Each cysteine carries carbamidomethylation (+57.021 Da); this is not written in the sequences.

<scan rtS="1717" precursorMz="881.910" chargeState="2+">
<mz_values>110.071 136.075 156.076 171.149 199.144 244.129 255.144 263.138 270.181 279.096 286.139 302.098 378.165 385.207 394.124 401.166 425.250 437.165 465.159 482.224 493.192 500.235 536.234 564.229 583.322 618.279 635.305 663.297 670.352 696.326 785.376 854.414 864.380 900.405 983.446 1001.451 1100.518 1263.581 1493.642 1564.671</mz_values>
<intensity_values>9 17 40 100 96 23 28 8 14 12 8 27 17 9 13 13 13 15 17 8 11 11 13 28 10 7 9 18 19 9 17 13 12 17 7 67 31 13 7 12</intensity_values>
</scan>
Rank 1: VVADDYVTDDSGTGIVH
Confidence: high, 99%
Next best: none
Elemental formula: C75H115N19O30 | Cleavages seen: 13 of 16 | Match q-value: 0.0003 | Observed mass: 1761.805 Da | Cleavage: one end was not made by the enzyme | Stretches of unproven order: G12-T13, G14-I15
Marked peaks: 110.071 (imm(H)); 136.075 (imm(Y)); 156.076 (y1); 171.149 (a2); 199.144 (b2); 255.144 (y2); 263.138 (internal YV); 270.181 (b3); 279.096 (internal DY); 286.139 (internal VAD); 302.098 (internal ADD); 378.165 (internal DYV); 385.207 (b4); 394.124 (internal DDY); 401.166 (internal VADD); 425.250 (y4); 465.159 (internal ADDY); 482.224 (b5-H2O); 493.192 (internal DDYV); 500.235 (b5); 583.322 (y6); 635.305 (a6); 663.297 (b6); 670.352 (y7); 785.376 (y8); 900.405 (y9); 983.446 (y10-H2O); 1001.451 (y10); 1100.518 (y11); 1263.581 (y12); 1493.642 (y14); 1564.671 (y15)

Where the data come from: Species of origin: Arabidopsis thaliana. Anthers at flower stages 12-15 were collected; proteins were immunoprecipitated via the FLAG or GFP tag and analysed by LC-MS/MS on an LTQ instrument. Recorded for this sample: material: anthers; time: flower stage 12-15; genotype: wild type; extract: anti-FLAG immunoprecipitation. Enzyme used for proteolysis: trypsin. Acquisition details: instrument LTQ, fragmentation HCD.